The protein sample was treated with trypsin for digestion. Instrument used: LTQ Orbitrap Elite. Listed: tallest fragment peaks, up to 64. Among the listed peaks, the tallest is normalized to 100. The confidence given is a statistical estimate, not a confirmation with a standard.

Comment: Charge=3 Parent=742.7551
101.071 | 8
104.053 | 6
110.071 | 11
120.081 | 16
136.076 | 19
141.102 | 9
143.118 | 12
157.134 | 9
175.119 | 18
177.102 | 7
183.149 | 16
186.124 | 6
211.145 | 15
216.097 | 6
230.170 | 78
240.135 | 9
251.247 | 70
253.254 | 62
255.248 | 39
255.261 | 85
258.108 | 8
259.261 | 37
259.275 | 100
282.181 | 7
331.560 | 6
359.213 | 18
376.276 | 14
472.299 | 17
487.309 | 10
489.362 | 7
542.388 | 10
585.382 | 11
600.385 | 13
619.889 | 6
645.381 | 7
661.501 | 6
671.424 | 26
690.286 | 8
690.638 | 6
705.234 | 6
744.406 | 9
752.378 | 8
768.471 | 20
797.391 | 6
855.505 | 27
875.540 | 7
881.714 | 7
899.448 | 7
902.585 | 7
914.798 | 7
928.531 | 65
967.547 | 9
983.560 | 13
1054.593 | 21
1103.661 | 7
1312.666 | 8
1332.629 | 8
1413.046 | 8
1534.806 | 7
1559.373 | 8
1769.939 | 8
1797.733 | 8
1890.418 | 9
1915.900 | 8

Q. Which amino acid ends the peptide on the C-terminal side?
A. R = arginine.

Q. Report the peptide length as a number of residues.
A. Residues: 19.

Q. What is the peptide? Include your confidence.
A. ALK(tmt)EAADIMAQSPAAIQLR - very strong

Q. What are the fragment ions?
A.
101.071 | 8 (imm Q)
104.053 | 6 (imm M)
110.071 | 11 (?)
120.081 | 16 (?)
136.076 | 19 (?)
141.102 | 9 (?)
143.118 | 12 (?)
157.134 | 9 (a2)
175.119 | 18 (y1)
177.102 | 7 (?)
183.149 | 16 (?)
186.124 | 6 (?)
211.145 | 15 (?)
216.097 | 6 (?)
230.170 | 78 (tag ion)
240.135 | 9 (internal-PAA)
251.247 | 70 (?)
253.254 | 62 (?)
255.248 | 39 (?)
255.261 | 85 (?)
258.108 | 8 (internal-AAD)
259.261 | 37 (?)
259.275 | 100 (?)
282.181 | 7 (?)
331.560 | 6 (?)
359.213 | 18 (?)
376.276 | 14 (?)
472.299 | 17 (?)
487.309 | 10 (?)
489.362 | 7 (?)
542.388 | 10 (b3)
585.382 | 11 (?)
600.385 | 13 (y5)
619.889 | 6 (?)
645.381 | 7 (?)
661.501 | 6 (?)
671.424 | 26 (b4)
690.286 | 8 (?)
690.638 | 6 (?)
705.234 | 6 (?)
744.406 | 9 (?)
752.378 | 8 (?)
768.471 | 20 (y7)
797.391 | 6 (?)
855.505 | 27 (y8)
875.540 | 7 (?)
881.714 | 7 (?)
899.448 | 7 (?)
902.585 | 7 (?)
914.798 | 7 (?)
928.531 | 65 (b7)
967.547 | 9 (?)
983.560 | 13 (y9)
1054.593 | 21 (y10)
1103.661 | 7 (?)
1312.666 | 8 (?)
1332.629 | 8 (?)
1413.046 | 8 (?)
1534.806 | 7 (?)
1559.373 | 8 (?)
1769.939 | 8 (?)
1797.733 | 8 (?)
1890.418 | 9 (?)
1915.900 | 8 (?)